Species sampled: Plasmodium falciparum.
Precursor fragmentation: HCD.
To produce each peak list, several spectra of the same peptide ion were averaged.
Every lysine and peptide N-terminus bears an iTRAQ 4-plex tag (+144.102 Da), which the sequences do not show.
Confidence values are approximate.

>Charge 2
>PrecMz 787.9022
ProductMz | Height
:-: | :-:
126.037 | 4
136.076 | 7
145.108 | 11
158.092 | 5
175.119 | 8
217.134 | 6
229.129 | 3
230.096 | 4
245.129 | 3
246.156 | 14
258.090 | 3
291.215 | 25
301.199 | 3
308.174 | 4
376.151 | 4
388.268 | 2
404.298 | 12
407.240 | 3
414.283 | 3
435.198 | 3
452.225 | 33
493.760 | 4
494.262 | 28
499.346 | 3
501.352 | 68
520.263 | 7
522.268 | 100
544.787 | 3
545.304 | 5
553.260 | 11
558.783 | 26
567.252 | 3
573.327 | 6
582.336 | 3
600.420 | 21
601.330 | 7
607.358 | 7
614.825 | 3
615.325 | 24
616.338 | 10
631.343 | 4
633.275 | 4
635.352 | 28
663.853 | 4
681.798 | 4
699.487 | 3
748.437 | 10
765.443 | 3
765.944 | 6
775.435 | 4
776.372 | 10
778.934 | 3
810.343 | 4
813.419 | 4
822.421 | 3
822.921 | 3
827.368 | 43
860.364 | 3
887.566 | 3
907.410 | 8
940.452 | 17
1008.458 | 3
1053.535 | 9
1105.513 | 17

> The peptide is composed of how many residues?
Residues: 11.

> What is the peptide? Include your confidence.
YVDILPYDYNR (confidence 99%)

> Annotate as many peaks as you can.
136.08 [Y immonium], 145.11 [intact tag], 158.09 [y1-17], 175.12 [y1], 308.17 [b1], 376.15 [internal PYD], 407.24 [b2], 435.20 [y3-17], 452.23 [y3], 522.27 [b3], 567.25 [y4], 607.36 [a4], 635.35 [b4], 748.44 [b5], 810.34 [y6-17], 827.37 [y6], 940.45 [y7], 1053.54 [y8]

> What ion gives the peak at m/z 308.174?
The peak at m/z 308.174 is the ion b1, which here means the first residue (Y), charge 1+.